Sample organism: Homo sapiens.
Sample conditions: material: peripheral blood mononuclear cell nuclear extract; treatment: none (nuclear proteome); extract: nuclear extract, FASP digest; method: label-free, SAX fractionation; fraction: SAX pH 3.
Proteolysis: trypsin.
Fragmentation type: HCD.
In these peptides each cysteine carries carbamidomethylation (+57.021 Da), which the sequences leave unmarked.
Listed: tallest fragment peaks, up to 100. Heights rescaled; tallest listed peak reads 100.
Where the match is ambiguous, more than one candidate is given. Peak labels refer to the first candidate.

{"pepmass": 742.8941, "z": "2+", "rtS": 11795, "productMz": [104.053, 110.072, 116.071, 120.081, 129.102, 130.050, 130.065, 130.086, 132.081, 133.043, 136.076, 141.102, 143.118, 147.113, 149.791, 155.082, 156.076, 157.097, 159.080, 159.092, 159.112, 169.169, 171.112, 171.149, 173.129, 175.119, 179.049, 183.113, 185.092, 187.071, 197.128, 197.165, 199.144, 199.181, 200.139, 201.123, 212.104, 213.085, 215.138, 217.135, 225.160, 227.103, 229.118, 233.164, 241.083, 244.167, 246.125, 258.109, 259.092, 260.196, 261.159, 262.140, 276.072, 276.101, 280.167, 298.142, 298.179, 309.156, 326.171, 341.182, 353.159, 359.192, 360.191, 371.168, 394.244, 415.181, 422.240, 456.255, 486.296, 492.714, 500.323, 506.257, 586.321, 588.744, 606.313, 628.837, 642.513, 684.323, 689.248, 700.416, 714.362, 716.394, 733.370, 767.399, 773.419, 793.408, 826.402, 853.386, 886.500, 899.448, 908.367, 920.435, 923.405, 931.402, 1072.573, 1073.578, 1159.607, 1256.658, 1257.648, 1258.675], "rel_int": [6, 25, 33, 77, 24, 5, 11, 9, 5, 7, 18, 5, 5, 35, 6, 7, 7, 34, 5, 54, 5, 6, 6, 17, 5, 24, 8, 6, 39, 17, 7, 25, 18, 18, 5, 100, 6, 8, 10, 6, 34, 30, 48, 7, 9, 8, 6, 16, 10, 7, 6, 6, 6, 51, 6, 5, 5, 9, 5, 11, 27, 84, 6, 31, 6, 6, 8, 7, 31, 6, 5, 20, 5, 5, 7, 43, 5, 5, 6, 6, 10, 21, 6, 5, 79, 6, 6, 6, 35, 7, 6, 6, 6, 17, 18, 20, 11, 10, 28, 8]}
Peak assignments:
- 201.123: a2
- 359.192: y3
- 773.419: y7
- 120.081: imm. F
- 159.092: imm. W
- 229.118: b2
- 628.837: y11^2
- 185.092: internal PS
- 147.113: y1
- 886.500: y8
- 157.097: internal PS-28
- 371.168: internal PSW
- 227.103: internal EP
- 353.159: internal PSW-18
- 129.102: y1-18
- 716.394: y6
- 1073.578: y9+i
- 506.257: y4
- 1072.573: y9
- 341.182: y3-18
- 1159.607: y10
- 1256.658: y11
- 130.086: y1-17
- 213.085: internal PD
- 233.164: internal LF-28
- 155.082: internal GP
- 261.159: internal LF
- 262.140: y2
- 171.112: internal LG
- 298.179: a3
- 143.118: internal LG-28
- 326.171: b3
Proposed sequence: VEPSWLGPLFPDK
Confidence: secure, 99%
Modifications: none
Chemical formula: C72H105N15O19
Precursor error: +1.7 ppm
Intensity explained: 56%
Protein match: Leucine-rich repeat serine/threonine-protein kinase 2 (LRRK2, Q5S007)
Location: 813-825
Protein's organism: Homo sapiens
Order taken from the database: V1-E2, P8-L9